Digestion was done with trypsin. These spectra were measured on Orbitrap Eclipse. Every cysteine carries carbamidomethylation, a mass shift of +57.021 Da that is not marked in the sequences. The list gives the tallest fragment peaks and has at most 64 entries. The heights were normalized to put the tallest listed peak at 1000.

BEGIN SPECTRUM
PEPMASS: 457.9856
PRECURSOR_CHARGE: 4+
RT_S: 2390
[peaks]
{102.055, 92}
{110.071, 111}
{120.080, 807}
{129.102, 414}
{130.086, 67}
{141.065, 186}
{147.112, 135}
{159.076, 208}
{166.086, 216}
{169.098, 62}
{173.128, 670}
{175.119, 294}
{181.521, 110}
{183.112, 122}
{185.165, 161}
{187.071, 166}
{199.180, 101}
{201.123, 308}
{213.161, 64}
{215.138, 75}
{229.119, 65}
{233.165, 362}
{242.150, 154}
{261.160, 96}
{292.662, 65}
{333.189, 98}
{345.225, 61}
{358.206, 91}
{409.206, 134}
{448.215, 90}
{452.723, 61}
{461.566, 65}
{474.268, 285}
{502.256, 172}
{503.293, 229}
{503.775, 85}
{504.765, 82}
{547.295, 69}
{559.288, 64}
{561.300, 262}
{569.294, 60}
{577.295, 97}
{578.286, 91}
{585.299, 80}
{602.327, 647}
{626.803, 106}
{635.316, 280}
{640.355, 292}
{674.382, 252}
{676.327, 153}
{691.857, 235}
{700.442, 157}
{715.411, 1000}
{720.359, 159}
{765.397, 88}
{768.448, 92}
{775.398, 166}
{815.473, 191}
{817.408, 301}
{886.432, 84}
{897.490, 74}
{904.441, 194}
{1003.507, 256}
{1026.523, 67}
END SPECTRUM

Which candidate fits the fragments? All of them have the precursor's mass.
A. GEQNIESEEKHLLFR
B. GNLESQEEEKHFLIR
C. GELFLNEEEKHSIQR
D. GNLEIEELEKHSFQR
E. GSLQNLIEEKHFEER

Best fit: C
Matched b and y ions stand at 2 for A, 1 for B, 12 for C, 1 for D and 1 for E.

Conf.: 99%
Assigned peaks: 120.08 [imm F], 175.12 [y1+], 640.36 [y5+], 635.32 [y10++], 691.86 [y11++], 503.29 [y4+], 159.08 [a2+], 187.07 [b2+], 110.07 [imm H], 626.80 [y10-NH3++], 102.06 [imm E], 768.45 [y6+], 578.29 [y9++], 765.40 [y12++], 504.77 [y8-H2O++], 897.49 [y7+], 1026.52 [y8+], 461.57 [y11+++], 569.29 [y9-H2O++]
Likely interfering peptide: GAILLDGTR (2+, m/z 458.27): 242.15 [b3+], 333.19 [y3+], 448.22 [y4+], 561.30 [y5+], 674.38 [y6+]